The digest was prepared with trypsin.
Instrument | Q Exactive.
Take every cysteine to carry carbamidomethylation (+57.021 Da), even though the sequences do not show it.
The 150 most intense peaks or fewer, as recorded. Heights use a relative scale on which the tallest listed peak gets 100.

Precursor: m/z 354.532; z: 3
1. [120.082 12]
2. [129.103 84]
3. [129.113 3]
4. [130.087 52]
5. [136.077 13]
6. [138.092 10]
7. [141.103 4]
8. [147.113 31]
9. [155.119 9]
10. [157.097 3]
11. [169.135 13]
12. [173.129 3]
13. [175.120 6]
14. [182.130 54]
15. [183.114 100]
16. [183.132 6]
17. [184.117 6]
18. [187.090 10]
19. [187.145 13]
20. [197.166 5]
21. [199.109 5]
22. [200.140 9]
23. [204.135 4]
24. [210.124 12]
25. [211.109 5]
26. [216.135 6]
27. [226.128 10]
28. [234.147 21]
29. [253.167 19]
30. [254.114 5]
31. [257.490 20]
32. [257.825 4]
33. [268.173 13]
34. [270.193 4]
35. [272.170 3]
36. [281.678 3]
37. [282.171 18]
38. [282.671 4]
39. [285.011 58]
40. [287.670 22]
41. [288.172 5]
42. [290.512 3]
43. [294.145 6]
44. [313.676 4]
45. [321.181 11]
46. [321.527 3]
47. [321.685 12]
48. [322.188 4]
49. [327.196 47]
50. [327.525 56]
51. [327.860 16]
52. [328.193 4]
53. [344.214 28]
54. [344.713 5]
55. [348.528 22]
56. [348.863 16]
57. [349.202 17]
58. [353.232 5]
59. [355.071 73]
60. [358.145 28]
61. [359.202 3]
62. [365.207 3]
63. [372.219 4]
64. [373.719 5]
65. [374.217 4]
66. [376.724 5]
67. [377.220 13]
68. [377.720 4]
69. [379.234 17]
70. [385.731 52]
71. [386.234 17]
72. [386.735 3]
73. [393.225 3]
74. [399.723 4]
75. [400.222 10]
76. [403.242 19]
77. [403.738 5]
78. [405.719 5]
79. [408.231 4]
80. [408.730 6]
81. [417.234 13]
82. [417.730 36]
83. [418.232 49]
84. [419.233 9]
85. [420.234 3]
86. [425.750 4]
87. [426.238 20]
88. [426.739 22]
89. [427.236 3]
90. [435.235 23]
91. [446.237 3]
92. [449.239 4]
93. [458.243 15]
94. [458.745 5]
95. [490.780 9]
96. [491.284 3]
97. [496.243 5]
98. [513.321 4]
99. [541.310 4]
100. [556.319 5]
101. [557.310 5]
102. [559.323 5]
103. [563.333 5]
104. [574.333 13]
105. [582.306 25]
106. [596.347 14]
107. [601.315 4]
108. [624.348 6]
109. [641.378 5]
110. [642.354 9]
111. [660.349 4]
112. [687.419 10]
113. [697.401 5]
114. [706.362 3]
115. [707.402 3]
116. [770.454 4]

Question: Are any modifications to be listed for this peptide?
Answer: Yes. Mods: oxidation on M3.

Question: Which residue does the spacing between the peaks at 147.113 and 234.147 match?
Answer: The gap is 87.034, which matches serine (S), residue mass 87.032.

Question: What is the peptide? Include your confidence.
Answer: QVM(+15.99)IRPSSK
P(correct): 0.99

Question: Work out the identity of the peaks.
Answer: 129.103 -> y_1-H2O, 385.731 -> y_7-CH4SO^2+, 130.087 -> y_1-NH3, 418.232 -> y_4, 417.730 -> y_7^2+, 147.113 -> y_1, 358.145 -> b_3-NH3, 344.214 -> y_6^2+, 287.670 -> y_5^2+, 348.528 -> precursor-H2O^3+, 234.147 -> y_2, 386.234 -> y_7-CH4SO^2+ iso1, 348.863 -> precursor-H2O^3+ iso1, 458.243 -> b_8^2+, 574.333 -> y_5, 210.124 -> b_2-H2O, 321.181 -> y_3, 400.222 -> y_4-H2O, 687.419 -> y_6, 200.140 -> a_2, 419.233 -> y_4 iso1, 216.135 -> y_2-H2O, 408.730 -> y_7-H2O^2+, 288.172 -> y_5^2+ iso1, 405.719 -> b_7-H2O^2+, 557.310 -> y_5-NH3, 458.745 -> b_8^2+ iso1, 556.319 -> y_5-H2O, 211.109 -> b_2-NH3, 344.713 -> y_6^2+ iso1, 313.676 -> b_5-H2O^2+, 770.454 -> y_7-CH4SO, 449.239 -> b_8-H2O^2+, 386.735 -> y_7-CH4SO^2+ iso2, 129.113 -> R immonium, 420.234 -> y_4 iso2